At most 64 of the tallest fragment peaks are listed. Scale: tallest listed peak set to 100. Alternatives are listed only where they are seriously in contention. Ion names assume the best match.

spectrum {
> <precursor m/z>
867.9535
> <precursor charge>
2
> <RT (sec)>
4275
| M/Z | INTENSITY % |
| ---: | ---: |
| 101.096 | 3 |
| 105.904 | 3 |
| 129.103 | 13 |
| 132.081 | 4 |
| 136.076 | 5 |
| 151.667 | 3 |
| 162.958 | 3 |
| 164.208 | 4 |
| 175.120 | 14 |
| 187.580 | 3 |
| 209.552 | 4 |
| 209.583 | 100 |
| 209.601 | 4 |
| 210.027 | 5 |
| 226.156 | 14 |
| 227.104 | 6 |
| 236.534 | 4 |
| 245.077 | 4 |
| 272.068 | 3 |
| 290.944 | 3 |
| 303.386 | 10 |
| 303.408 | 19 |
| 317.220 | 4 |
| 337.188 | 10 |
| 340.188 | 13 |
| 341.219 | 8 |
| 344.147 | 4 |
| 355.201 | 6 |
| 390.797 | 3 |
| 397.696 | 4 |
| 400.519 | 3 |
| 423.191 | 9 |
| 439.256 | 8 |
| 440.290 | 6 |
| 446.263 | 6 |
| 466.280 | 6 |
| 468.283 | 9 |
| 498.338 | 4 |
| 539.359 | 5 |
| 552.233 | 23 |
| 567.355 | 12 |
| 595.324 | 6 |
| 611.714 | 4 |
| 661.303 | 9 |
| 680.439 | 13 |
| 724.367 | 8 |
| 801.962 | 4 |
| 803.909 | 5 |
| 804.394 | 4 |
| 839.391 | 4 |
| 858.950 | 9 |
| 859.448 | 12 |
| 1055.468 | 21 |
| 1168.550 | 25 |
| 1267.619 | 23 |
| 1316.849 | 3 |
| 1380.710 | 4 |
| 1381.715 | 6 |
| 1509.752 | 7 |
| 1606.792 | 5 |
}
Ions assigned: 136.076 [Y immonium], 175.120 [y1+], 226.156 [b2+], 337.188 [b3-H2O+], 340.188 [internal PEI], 355.201 [b3+], 439.256 [internal PEIV], 440.290 [a4+], 466.280 [y3+], 468.283 [b4+], 539.359 [a5+], 567.355 [b5+], 595.324 [y4+], 680.439 [b6+], 724.367 [y5+], 803.909 [y13++], 839.391 [y6+], 858.950 [precursor-H2O++], 859.448 [precursor-NH3++], 1055.468 [y8+], 1168.550 [y9+], 1267.619 [y10+], 1380.710 [y11+], 1381.715 [y11+ isotope], 1509.752 [y12+], 1606.792 [y13+]
Top candidate: KPEIVISEDEEYKR
Estimated probability: 0.99
Mods: none | Formula: C76H123N19O27 | Precursor mass error: +5.1 ppm | Cleavages seen: 11 of 13 | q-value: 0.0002 | From protein: Acetyl-CoA acetyltransferase 1, isoform A (Acat1, Q9W3N9) | Location: 228-241 | Taxon: Drosophila melanogaster

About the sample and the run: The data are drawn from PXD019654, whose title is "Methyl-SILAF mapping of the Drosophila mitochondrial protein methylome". Origin (species): Drosophila melanogaster. The peptides come from proteins digested with trypsin. MS2 fragmentation method: HCD.